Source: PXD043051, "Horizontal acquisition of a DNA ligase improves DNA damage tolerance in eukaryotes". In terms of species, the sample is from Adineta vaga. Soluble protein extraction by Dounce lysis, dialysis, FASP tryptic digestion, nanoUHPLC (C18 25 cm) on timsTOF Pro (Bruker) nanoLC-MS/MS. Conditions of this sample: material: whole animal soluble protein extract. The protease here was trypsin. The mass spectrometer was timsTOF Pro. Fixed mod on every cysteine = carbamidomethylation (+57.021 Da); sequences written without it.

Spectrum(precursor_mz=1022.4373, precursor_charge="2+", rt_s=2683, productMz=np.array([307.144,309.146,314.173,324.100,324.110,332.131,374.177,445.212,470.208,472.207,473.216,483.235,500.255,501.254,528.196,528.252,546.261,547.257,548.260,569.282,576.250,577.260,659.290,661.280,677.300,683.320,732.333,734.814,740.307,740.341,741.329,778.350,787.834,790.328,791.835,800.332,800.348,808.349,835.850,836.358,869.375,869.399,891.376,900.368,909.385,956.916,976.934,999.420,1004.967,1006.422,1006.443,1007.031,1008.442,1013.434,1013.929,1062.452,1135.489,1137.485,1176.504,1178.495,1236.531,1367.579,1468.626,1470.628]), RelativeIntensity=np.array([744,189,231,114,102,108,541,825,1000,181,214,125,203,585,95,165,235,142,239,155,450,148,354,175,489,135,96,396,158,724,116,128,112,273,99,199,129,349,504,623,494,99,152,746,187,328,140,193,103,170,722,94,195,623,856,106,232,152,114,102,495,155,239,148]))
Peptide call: MLEAMTMAEH[Oxidation]EGQVYCK (prob. 95%)
PTMs: oxidation on H10; Theoretical neutral mass: 2042.8570 Da; Precursor error: +1.5 ppm; Matched intensity: 63%; Backbone bonds with an ion: 10 of 16; Order not fixed by the main ion series: A8-Q13, C16-K17
Assignments: y2 at 307.144, LEA internal at 314.173, YC internal at 324.100, b3 at 374.177, b4 at 445.212, y3 at 470.208, a5 at 548.260, y4 at 569.282, b5 at 576.250, b6-H2O at 659.290, b6 at 677.300, y12²⁺ at 734.814, b14²⁺ at 787.834, b7-H2O at 790.328, y13-NH3²⁺ at 791.835, y13²⁺ at 800.332, b7 at 808.349, y14²⁺ at 835.850, y14²⁺+i at 836.358, b15²⁺ at 869.375, y15-H2O²⁺ at 891.376, y15²⁺ at 900.368, y16²⁺ at 956.916, precursor-H2O²⁺ at 1013.434, precursor-NH3²⁺ at 1013.929, y10 at 1236.531, y11 at 1367.579, y12 at 1468.626